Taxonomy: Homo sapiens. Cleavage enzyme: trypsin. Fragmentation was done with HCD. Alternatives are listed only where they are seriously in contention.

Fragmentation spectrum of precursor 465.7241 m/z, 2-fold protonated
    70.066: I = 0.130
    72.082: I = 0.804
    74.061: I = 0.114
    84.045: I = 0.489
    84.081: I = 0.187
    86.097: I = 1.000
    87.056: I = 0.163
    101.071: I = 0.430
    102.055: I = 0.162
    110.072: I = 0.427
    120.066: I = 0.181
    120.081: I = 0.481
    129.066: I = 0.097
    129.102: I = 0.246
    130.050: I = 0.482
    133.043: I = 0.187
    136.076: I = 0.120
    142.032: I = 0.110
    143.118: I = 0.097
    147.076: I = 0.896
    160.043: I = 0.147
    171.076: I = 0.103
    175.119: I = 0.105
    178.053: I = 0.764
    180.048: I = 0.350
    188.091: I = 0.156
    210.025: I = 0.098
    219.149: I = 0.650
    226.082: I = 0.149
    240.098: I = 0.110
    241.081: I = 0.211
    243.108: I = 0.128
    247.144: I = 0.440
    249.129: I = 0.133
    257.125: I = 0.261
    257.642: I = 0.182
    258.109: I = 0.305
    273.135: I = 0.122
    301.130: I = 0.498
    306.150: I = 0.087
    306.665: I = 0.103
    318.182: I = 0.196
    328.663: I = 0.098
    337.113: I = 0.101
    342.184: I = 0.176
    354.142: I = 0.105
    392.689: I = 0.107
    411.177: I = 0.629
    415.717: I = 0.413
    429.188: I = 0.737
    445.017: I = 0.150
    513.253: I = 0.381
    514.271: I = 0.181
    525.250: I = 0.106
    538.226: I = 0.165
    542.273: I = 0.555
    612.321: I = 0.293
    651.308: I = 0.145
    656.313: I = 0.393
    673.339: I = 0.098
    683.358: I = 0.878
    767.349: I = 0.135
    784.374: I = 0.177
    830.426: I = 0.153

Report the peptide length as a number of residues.
A total of 7 residues.

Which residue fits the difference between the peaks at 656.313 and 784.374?
They sit 128.061 apart, and that matches glutamine (Q) (residue mass 128.059).

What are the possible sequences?
  HYQINQQ, 0.95

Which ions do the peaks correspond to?
84.05 is immonium Q-NH3 | 86.10 is immonium L/I | 87.06 is immonium N | 101.07 is immonium Q | 110.07 is immonium H | 129.07 is y1-H2O | 130.05 is y1-NH3 | 136.08 is immonium Y | 147.08 is y1 | 257.13 is y2-H2O | 258.11 is y2-NH3 | 273.14 is a2 | 301.13 is b2 | 328.66 is b5++ | 392.69 is b6++ | 411.18 is b3-H2O | 429.19 is b3 | 525.25 is b4-NH3 | 542.27 is b4 | 656.31 is b5 | 767.35 is b6-NH3 | 784.37 is b6

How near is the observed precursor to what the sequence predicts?
Calculation gives m/z 465.7250, hence an error of -2.0 ppm.

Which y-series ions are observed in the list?
y1.

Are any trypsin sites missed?
Zero missed sites.